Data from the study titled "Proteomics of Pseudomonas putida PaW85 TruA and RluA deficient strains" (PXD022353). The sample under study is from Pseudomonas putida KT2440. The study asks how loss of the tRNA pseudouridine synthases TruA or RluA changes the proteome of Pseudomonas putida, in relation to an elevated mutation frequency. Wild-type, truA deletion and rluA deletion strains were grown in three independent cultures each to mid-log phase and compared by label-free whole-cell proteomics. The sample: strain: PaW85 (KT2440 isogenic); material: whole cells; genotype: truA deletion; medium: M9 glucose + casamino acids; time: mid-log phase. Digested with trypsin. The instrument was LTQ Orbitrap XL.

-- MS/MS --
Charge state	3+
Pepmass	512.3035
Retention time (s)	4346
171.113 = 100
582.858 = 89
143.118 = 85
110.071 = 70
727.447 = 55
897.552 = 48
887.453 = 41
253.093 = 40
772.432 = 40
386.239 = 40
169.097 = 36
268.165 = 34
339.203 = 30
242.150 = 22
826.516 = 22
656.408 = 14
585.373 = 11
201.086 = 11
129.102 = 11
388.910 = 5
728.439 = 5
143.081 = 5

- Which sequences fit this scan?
  VAAEPAVAVAAAKPAAK (99%)

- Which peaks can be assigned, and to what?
  129.102: y1-H2O | 143.081: int AA | 143.118: a2 | 169.097: int PA | 171.113: b2 | 201.086: int AE | 242.150: b3 | 268.165: int PAV | 339.203: int PAVA | 386.239: y4 | 582.858: y13 2+ | 585.373: y6 | 656.408: y7 | 727.447: y8 | 826.516: y9 | 897.552: y10

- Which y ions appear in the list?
  y4, y6, y7, y8, y9, y10 and y13.

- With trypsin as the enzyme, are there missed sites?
  Count: 0.